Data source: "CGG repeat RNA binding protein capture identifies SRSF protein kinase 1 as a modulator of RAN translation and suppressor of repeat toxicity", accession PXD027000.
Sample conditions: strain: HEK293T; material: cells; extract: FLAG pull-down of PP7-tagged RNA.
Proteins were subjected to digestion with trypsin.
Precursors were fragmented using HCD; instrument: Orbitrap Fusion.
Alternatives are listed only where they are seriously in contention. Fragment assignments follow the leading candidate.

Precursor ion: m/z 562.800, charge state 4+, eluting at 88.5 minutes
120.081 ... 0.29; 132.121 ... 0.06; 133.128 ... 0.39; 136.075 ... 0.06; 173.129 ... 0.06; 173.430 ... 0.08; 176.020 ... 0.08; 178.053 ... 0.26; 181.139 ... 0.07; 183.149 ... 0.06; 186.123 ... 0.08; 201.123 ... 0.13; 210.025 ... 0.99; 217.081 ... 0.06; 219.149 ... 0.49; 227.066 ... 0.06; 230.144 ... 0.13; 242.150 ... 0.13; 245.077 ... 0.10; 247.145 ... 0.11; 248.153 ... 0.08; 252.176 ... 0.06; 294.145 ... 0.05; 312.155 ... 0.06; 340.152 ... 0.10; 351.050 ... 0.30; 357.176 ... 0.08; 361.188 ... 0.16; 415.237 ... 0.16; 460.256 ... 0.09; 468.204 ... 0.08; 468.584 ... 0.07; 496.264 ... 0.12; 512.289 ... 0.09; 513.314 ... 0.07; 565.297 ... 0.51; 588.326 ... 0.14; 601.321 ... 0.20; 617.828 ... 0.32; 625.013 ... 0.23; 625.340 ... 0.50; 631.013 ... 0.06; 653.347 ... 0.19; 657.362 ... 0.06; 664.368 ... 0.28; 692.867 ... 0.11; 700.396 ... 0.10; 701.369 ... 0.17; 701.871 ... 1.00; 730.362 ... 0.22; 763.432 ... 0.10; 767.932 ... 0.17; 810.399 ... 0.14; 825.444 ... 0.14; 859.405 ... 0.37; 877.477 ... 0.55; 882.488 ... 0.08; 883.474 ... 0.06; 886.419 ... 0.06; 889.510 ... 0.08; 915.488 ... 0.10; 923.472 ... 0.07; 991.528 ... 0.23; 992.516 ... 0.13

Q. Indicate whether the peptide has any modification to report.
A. Yes. To be listed: a SILAC label on K7, a SILAC label on K13 and a heavy SILAC label on R19.

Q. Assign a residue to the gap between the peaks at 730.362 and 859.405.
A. That is a gap of 129.043, so it matches glutamate (E) (residue mass 129.043).

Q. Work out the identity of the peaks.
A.
- 181.139: y1
- 252.176: y2
- 415.237: y3
- 601.321: y4
- 730.362: y5
- 859.405: y6
- 991.528: y7
- 496.264: y7^2
- 617.828: y10^2
- 653.347: y11^2
- 701.871: y12^2
- 767.932: y13^2
- 512.289: y13^3
- 825.444: y14^2
- 588.326: y15^3
- 631.013: y16^3
- 245.077: b2
- 692.867: y12-18^2
- 227.066: b2-18
- 340.152: b3-18
- 468.204: b4-18
- 217.081: a2
- 242.150: int. LQ
- 248.153: int. DK(+4.03)
- 357.176: int. DLQ
- 136.075: Imm-Y

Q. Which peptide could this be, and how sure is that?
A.
1. EDLQLDK(+4.03)PASGVK(+4.03)EEWYAR(+6.02) 99%

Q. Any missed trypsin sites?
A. No, none.

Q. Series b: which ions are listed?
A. b2.

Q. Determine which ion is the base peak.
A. Identity of m/z 701.871: y12^2 - the last 12 residues (PASGVKEEWYAR), charge 2+.